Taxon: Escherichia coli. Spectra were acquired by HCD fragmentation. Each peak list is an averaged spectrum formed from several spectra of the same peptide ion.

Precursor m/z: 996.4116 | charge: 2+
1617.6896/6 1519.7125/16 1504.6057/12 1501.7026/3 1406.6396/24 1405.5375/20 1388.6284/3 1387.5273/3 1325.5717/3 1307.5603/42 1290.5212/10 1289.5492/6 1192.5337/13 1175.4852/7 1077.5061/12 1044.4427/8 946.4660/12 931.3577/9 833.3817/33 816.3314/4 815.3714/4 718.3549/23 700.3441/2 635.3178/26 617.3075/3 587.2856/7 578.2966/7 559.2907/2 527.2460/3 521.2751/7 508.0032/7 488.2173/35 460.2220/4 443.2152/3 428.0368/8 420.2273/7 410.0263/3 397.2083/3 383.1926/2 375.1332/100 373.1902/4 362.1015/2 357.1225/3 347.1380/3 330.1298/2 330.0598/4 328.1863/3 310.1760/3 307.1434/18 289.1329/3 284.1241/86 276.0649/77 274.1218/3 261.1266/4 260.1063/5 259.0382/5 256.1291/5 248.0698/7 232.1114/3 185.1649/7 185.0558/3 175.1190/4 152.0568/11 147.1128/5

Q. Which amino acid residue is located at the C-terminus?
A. Lysine, K.

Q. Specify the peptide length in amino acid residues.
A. It contains 17 residues.

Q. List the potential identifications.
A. DC(+57.02)VLVDDMIDT(+79.97)GGTLC(+57.02)K (very high, 99%)

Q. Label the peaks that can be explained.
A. y1 (147.1128); internal-C(+57.02)V-CO (232.1114); a2 (248.0698); internal-C(+57.02)V (260.1063); internal-LC(+57.02) (274.1218); b2 (276.0649); y2-H2O (289.1329); y2 (307.1434); internal-LVD (328.1863); internal-VDD (330.1298); a3 (347.1380); b3-H2O (357.1225); internal-DDM (362.1015); internal-C(+57.02)VL (373.1902); b3 (375.1332); y3 (420.2273); internal-LVDD (443.2152); a4 (460.2220); b4 (488.2173); y4 (521.2751); a5 (559.2907); y5 (578.2966); b5 (587.2856); y6-H2O (617.3075); y6 (635.3178); y7-H3PO4 (718.3549); y7 (816.3314); y8-H3PO4 (833.3817); y8 (931.3577); y9-H3PO4 (946.4660); y9 (1044.4427); y10-H3PO4 (1077.5061); y10 (1175.4852); y11-H3PO4 (1192.5337); y11 (1290.5212); y12-H3PO4 (1307.5603); y12-H2O (1387.5273); y12 (1405.5375); y13-H3PO4 (1406.6396); y13 (1504.6057); y14-H3PO4 (1519.7125); y14 (1617.6896)